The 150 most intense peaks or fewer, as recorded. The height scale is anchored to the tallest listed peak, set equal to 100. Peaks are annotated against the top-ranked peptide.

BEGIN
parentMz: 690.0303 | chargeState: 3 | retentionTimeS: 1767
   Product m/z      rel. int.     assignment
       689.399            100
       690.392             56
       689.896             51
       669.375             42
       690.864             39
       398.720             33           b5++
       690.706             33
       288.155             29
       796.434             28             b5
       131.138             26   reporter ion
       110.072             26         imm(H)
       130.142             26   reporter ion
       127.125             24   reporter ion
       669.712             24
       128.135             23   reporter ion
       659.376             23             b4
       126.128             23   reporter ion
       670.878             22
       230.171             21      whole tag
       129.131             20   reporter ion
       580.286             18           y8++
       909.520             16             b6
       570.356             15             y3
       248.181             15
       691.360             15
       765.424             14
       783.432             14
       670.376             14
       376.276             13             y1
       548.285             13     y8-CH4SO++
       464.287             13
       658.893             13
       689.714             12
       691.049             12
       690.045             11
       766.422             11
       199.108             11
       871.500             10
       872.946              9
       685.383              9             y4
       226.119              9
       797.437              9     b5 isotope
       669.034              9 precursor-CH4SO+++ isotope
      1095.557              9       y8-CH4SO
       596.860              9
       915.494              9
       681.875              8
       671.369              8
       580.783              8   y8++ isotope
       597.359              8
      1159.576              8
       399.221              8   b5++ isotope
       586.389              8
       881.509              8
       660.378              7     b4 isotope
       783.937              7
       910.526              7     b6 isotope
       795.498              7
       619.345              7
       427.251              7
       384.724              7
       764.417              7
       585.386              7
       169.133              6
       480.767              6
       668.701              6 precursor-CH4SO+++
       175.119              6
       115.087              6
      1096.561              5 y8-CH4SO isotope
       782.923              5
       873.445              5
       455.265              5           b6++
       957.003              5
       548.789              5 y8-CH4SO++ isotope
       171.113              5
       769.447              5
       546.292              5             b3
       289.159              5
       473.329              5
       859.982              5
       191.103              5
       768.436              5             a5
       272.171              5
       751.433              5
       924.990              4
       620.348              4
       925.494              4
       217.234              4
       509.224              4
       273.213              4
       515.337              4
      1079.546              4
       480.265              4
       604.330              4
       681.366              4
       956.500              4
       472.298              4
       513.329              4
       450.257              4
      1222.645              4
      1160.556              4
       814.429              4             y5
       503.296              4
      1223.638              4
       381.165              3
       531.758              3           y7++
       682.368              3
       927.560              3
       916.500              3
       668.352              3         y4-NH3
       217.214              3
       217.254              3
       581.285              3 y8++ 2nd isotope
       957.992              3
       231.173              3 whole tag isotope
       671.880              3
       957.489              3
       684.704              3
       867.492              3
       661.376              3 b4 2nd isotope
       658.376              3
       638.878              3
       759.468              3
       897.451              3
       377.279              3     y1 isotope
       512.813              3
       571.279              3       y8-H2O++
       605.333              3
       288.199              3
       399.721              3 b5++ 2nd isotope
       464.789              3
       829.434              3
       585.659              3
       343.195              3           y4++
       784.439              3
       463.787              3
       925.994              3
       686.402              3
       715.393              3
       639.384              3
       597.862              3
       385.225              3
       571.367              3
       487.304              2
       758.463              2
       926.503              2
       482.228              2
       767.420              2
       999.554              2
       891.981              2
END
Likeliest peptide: (+229.16)-GQMLHIPTM(+15.99)EN(+0.98)GHK(+229.16)
Match probability: 98%
Lower-ranked matches: none close
Modified residues: a TMT 6/10/11-plex tag on the N-terminus, oxidation on M9, deamidation on N11 and a TMT 6/10/11-plex tag on K14
Calculated monoisotopic mass: 2067.0647 Da
Error: +2.1 ppm
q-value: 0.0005
Measured neutral mass: 2067.069 Da
Order taken from the database: G1-M3, T8-M9, G12-H13

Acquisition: Derived from Rattus norvegicus. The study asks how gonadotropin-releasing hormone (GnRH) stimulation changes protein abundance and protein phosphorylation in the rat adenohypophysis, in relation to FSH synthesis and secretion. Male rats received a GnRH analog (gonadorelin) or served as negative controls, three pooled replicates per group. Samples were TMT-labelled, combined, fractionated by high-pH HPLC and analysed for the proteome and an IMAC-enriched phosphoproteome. The sample: material: adenohypophysis; multiplexed conditions: negative control and GnRH (gonadorelin) treated. The sample was digested using trypsin. Fragmentation by HCD; spectra measured on Q Exactive HF.